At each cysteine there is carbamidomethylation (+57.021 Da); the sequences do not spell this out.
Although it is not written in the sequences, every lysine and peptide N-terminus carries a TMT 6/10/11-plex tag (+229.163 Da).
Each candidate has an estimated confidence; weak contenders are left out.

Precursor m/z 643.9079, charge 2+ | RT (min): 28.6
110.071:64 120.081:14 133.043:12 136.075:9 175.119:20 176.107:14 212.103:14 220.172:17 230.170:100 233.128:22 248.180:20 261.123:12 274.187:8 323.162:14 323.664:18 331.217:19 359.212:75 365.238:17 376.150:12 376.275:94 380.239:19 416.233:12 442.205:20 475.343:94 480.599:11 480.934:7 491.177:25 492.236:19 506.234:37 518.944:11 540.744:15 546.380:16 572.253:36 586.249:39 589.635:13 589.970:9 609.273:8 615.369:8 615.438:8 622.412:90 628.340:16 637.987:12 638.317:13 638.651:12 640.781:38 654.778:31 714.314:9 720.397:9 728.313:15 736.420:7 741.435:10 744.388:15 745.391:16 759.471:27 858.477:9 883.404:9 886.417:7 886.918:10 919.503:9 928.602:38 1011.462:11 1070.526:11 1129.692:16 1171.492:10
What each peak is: 376.275 y1 +K, 475.343 y2 +V, 546.380 y3 +A, 928.602 y7, 359.212 b1 +E, 741.435 b5, 331.217 a1, 230.170 intact tag
Match: EPSVVAVK [highly likely, 95%]
Error: +0.1 ppm
Cleavages seen: 4 of 7
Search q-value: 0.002
Species: Oceanidesulfovibrio marinus

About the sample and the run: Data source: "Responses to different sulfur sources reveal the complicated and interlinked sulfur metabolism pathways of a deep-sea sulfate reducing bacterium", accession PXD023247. Taxon: Oceanidesulfovibrio marinus. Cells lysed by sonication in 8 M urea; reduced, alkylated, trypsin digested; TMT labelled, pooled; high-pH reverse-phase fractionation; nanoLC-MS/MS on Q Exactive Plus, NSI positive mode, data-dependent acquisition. Conditions of this sample: run type: fraction series; strain: CS1; material: cells. The peptides result from digestion with trypsin. Data were collected with HCD fragmentation on Q Exactive Plus.